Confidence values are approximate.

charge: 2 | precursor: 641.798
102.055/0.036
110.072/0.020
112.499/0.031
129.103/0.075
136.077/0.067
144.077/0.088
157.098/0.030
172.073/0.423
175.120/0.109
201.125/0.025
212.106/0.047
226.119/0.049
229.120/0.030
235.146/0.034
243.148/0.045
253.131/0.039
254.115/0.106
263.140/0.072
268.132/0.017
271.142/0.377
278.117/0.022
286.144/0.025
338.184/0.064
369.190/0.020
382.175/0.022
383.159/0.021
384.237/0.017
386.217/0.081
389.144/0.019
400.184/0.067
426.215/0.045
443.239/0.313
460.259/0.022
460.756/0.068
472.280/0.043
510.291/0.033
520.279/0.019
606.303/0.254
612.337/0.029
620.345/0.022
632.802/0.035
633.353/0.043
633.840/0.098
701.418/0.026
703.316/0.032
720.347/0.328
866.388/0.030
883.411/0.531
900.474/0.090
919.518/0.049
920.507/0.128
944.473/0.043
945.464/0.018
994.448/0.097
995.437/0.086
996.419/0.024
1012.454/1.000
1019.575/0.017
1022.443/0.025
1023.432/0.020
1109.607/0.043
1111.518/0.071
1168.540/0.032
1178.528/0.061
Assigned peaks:
175.120 → y1 +R
386.217 → y3 +PN
443.239 → y4 +G
606.303 → y5 +Y
720.347 → y6 +N
883.411 → y7 +Y
1012.454 → y8 +E
1111.518 → y9 +V
1168.540 → y10 +G
172.073 → b2 +NG
271.142 → b3 +V
400.184 → b4 +E
369.190 → y3-NH3
426.215 → y4-NH3
703.316 → y6-NH3
866.388 → y7-NH3
994.448 → y8-H2O
995.437 → y8-NH3
253.131 → b3-H2O
254.115 → b3-NH3
382.175 → b4-H2O
383.159 → b4-NH3
144.077 → a2
243.148 → a3
129.103 → int(GV-CO)
157.098 → int(GV)
201.125 → int(VE-CO)
212.106 → int(PN)
229.120 → int(VE)
278.117 → int(YN)
102.055 → E immonium
136.077 → Y immonium
Assignment: NGVEYNYGPNR - 99%
Matched intensity: 78%; Bond coverage: 9 of 10; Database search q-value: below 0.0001; Organism: Acididesulfobacillus acetoxydans; Residues the ladder does not order: P9-N10

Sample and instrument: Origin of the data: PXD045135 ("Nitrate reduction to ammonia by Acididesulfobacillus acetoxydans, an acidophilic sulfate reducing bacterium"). Organism of origin: Acididesulfobacillus acetoxydans. Sample details: strain: DSM 29876; material: cells; medium: anoxic basal medium with glycerol and yeast extract; time: mid-exponential phase; treatment: nitrate as electron acceptor (20 mM nitrate). The proteins underwent trypsin digestion. Spectra from Orbitrap Exploris 480, fragmentation method HCD.